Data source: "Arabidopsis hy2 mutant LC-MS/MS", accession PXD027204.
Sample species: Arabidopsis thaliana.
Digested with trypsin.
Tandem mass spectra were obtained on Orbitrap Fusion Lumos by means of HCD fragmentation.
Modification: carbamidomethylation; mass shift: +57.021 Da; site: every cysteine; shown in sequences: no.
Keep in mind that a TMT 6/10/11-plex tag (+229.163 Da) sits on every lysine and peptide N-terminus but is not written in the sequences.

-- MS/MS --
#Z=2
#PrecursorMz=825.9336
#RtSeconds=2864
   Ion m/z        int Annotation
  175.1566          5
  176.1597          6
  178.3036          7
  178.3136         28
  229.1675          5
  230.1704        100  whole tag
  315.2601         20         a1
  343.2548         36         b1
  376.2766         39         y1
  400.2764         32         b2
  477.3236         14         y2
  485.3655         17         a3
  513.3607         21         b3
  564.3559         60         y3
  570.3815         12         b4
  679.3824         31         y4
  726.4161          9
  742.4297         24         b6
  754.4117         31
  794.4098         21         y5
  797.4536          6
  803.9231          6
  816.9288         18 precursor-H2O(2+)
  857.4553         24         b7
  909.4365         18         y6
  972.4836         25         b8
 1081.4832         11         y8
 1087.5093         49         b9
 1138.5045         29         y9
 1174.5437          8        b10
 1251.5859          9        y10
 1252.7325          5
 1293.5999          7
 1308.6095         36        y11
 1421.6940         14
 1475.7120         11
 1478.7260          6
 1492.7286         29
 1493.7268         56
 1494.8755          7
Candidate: LGLGGDDDDSTK
Estimated confidence: 99%
Modifications: only the fixed ones
Elemental formula: C63[13C]8H117N15[15N]2O27
Theoretical neutral mass: 1649.8514 Da
Bonds covered: 10 of 11
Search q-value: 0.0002
Precursor neutral mass: 1649.853 Da
Order not fixed by the main ion series: G5-D6